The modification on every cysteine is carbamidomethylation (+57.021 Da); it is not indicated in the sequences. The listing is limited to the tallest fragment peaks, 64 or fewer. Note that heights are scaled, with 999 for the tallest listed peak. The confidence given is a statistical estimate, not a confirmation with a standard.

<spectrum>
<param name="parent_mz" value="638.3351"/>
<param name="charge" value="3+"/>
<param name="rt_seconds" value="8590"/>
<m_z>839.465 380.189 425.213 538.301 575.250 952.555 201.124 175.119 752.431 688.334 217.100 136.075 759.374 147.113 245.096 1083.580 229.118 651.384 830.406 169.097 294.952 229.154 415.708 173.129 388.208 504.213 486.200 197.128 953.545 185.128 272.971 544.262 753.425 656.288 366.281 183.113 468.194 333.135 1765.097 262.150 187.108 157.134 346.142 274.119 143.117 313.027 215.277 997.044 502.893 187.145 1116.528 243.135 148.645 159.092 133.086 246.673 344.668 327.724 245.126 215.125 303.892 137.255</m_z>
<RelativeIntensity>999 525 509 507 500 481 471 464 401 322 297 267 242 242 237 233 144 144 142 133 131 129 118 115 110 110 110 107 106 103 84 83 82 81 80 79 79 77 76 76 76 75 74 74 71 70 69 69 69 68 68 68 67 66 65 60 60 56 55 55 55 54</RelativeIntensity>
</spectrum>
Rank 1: [+26.0157]-AM[+15.9949]TTGAIAAMLSTILYSR
Confidence in the match: highly likely, 85%
Close rivals: none
Modifications: an acetaldehyde adduct on the N-terminus and oxidation on M2
Theoretical neutral mass: 1911.9798 Da
Mass error: +1.9 ppm
Share of listed intensity explained: 66%
Bonds covered: 15 of 17
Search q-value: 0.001
Taxon: Homo sapiens
Measured neutral mass: 1911.983 Da
Annotated peaks: y1 175.119, y2 262.150, y3 425.213, y4 538.301, y5 651.384, y6 752.431, y7 839.465, y8 952.555, y9 1083.580, b2 245.096, b3 346.142, b5 504.213, b6 575.250, b7 688.334, b8 759.374, b9 830.406, y2-NH3 245.126, b5-H2O 486.200, a2 217.100, internal AI-CO 157.134, internal LS-CO 173.129, internal LS-H2O 183.113, internal AI 185.128, internal LS 201.124, Imm-Y 136.075

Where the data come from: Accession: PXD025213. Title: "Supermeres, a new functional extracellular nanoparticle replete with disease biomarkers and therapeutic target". Taxonomy: Homo sapiens. Proteins were digested with trypsin. Instrument = Q Exactive Plus; fragmentation = HCD.